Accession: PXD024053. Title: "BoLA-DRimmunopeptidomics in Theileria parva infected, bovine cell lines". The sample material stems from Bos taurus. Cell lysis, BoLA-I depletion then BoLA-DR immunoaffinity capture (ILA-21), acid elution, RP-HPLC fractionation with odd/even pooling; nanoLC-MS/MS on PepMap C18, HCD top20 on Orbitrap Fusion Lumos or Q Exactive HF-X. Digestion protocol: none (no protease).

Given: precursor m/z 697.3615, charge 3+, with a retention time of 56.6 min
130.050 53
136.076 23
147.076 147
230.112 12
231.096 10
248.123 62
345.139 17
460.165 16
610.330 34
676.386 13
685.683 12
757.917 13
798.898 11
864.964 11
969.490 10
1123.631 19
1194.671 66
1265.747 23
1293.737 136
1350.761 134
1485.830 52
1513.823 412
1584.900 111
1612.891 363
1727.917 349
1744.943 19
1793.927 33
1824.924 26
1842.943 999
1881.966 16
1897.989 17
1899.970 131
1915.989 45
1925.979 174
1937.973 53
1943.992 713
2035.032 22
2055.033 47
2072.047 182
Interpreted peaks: 130.05 y1-NH3 | 136.08 imm(Y) | 147.08 y1 | 230.11 y2-H2O | 231.10 y2-NH3 | 248.12 y2 | 345.14 y3-H2O | 460.17 y4-H2O | 610.33 b6 | 1123.63 b10 | 1194.67 b11 | 1265.75 a12 | 1293.74 b12 | 1350.76 b13 | 1485.83 a14 | 1513.82 b14 | 1584.90 a15 | 1612.89 b15 | 1727.92 b16 | 1824.92 b17-H2O | 1842.94 b17 | 1915.99 a18 | 1925.98 b18-H2O | 1943.99 b18
Best match: RPGLGEPRFIAVGYVDDTQ
Confidence: confident
PTMs: none
Elemental formula: C93H144N26O29
Theoretical neutral mass: 2089.0593 Da
Error: +1.6 ppm
Share of listed intensity explained: 87%
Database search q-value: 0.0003
Observed mass: 2089.063 Da